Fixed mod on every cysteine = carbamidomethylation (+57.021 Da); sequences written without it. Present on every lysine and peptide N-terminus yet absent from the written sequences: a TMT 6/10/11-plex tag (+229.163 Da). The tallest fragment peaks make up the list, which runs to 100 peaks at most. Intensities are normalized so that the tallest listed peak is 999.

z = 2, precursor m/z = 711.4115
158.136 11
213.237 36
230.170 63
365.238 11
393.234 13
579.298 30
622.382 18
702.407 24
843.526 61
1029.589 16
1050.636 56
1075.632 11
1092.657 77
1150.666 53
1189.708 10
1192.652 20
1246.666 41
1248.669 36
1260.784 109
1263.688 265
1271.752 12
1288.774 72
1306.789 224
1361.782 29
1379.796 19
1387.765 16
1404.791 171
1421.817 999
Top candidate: YGEKRPVD
Estimated confidence: 0.90
Chemical formula: C58[13C]8H106N14[15N]2O18; Precursor mass error: +0.3 ppm; Explained intensity: 60%; Backbone bonds with an ion: 5 of 7; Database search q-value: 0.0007; Order taken from the database: G2-E3, K4-R5
Identified fragments: 843.526 is y5 | 1029.589 is y7 | 393.234 is b1 | 579.298 is b3 | 1092.657 is b5 | 1189.708 is b6 | 1288.774 is b7 | 1075.632 is b5-NH3 | 1271.752 is b7-NH3 | 365.238 is a1 | 1260.784 is a7 | 702.407 is prec-H2O²⁺ | 1421.817 is prec | 230.170 is intact tag

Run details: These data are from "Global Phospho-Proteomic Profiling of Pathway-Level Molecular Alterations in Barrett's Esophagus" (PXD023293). Sample origin: Homo sapiens. Sample conditions: material: esophageal biopsy; multiplexed: Barrett's esophagus, paired adjacent normal and non-Barrett's control biopsies. Digestion protease: trypsin. Spectra from Q Exactive HF-X. Note that fragments of known charge are reported as if singly charged.